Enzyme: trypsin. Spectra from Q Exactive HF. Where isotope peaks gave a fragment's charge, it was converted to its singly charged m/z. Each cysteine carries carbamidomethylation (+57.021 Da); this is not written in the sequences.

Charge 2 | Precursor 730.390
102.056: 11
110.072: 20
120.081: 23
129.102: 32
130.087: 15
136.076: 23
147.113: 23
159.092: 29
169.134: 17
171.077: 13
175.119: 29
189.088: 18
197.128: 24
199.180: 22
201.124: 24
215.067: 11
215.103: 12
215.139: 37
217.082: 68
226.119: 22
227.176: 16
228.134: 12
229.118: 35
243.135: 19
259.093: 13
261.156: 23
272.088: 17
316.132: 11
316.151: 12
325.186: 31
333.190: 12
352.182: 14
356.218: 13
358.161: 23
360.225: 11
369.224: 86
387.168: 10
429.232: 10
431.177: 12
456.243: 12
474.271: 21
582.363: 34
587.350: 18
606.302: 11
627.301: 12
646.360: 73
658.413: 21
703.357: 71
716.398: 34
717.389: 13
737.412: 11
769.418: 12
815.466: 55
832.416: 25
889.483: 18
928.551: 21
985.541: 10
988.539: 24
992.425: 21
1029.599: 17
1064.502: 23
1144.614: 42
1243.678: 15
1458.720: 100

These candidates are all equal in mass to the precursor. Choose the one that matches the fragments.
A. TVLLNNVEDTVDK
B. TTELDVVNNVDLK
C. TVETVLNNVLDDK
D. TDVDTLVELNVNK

The answer is D.

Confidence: 90%
Identified fragments: 147.113: y1 +K; 261.156: y2 +N; 360.225: y3 +V; 474.271: y4 +N; 587.350: y5 +L; 716.398: y6 +E; 815.466: y7 +V; 928.551: y8 +L; 1029.599: y9 +T; 1144.614: y10 +D; 1243.678: y11 +V; 217.082: b2 +TD; 316.151: b3 +V; 431.177: b4 +D; 129.102: y1-H2O; 130.087: y1-NH3; 627.301: b6-H2O; 189.088: a2; 429.232: int. VDTL; 456.243: int. VELN; 102.056: E immonium